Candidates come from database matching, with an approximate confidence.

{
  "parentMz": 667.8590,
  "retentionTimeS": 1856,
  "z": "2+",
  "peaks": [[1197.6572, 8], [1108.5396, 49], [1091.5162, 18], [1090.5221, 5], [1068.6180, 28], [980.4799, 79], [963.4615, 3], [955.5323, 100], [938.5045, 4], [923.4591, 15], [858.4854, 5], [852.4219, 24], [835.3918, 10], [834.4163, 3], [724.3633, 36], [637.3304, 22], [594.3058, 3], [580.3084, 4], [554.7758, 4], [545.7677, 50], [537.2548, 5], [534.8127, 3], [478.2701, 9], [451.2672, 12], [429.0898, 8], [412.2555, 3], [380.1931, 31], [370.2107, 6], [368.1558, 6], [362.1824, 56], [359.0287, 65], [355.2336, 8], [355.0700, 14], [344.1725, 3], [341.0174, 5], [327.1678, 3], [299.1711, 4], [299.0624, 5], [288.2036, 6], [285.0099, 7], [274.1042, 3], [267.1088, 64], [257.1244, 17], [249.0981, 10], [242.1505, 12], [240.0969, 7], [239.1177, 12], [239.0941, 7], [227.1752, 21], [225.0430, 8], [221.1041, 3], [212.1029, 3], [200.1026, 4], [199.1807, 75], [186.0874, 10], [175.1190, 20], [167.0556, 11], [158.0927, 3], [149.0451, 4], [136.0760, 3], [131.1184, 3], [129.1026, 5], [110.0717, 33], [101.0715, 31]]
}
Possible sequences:
* IIQGAQSGEYLR, 99%
Mass error: +3.3 ppm; Matched intensity: 51%; Cleavages seen: 10 of 11; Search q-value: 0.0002; Protein match: 2-oxoglutarate dehydrogenase, E1 component (SucA) (sucA, Q0RD67); Protein's organism: Frankia alni; Order not fixed by the main ion series: none
Explained peaks: imm(Q) = 101.0715 | imm(Y) = 136.0760 | y1-NH3+ = 158.0927 | y1+ = 175.1190 | int QG = 186.0874 | a2+ = 199.1807 | int AQ = 200.1026 | b2+ = 227.1752 | int IQ = 242.1505 | int QGA = 257.1244 | int SGE = 274.1042 | y2+ = 288.2036 | int IQG = 299.1711 | b3+ = 355.2336 | int IQGA = 370.2107 | b4+ = 412.2555 | y3+ = 451.2672 | y10-H2O++ = 545.7677 | y10++ = 554.7758 | y4+ = 580.3084 | y5+ = 637.3304 | y6+ = 724.3633 | y7-H2O+ = 834.4163 | y7-NH3+ = 835.3918 | y7+ = 852.4219 | y8+ = 923.4591 | y9-NH3+ = 963.4615 | y9+ = 980.4799 | y10-H2O+ = 1090.5221 | y10-NH3+ = 1091.5162 | y10+ = 1108.5396
Further peaks fit a co-eluting peptide: HEIPGGQLTNLR (2+, m/z 667.86): b2+ = 267.1088 | b3+ = 380.1931 | y8+ = 858.4854 | y9+ = 955.5323 | y10+ = 1068.6180 | y11+ = 1197.6572

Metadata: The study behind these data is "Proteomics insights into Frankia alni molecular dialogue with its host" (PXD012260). The origin of the sample is Frankia alni ACN14a. Conditions of this sample: strain: ACN14a. For digestion, trypsin was used. For these measurements the instrument was Q Exactive.